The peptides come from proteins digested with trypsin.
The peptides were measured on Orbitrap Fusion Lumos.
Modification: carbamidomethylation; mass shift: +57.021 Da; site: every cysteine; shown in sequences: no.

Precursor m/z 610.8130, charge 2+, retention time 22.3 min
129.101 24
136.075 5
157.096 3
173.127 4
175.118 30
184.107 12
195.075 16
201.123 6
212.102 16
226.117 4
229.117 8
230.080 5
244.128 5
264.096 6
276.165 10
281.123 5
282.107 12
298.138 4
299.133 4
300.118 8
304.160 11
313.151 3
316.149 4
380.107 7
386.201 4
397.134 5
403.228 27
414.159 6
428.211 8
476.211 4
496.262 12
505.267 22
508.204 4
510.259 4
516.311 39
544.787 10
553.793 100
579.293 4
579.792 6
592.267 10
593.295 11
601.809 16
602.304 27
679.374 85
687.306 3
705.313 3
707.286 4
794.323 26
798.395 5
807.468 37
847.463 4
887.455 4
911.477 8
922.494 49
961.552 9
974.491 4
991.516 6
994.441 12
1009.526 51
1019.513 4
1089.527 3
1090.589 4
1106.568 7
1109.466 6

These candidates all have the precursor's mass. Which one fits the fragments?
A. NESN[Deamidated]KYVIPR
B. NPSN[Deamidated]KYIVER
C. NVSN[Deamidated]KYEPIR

Choice B (NPSN[Deamidated]KYIVER).

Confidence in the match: 99%
Annotation:
m/z 136.075: Y immonium
m/z 175.118: y1
m/z 184.107: a2
m/z 195.075: b2-17
m/z 201.123: int(VE-28)
m/z 212.102: b2
m/z 229.117: int(VE)
m/z 244.128: int(N[Deamidated]K)
m/z 281.123: b3-18
m/z 282.107: b3-17
m/z 299.133: b3
m/z 300.118: int(PSN[Deamidated])
m/z 304.160: y2
m/z 386.201: y3-17
m/z 397.134: b4-17
m/z 403.228: y3
m/z 414.159: b4
m/z 428.211: int(PSN[Deamidated]K)
m/z 496.262: y8-18(2+)
m/z 505.267: y8(2+)
m/z 516.311: y4
m/z 544.787: y9-18(2+)
m/z 553.793: y9(2+)
m/z 601.809: parent-18(2+)
m/z 602.304: parent-17(2+)
m/z 679.374: y5
m/z 687.306: b6-18
m/z 705.313: b6
m/z 807.468: y6
m/z 922.494: y7
m/z 991.516: y8-18
m/z 1009.526: y8
m/z 1106.568: y9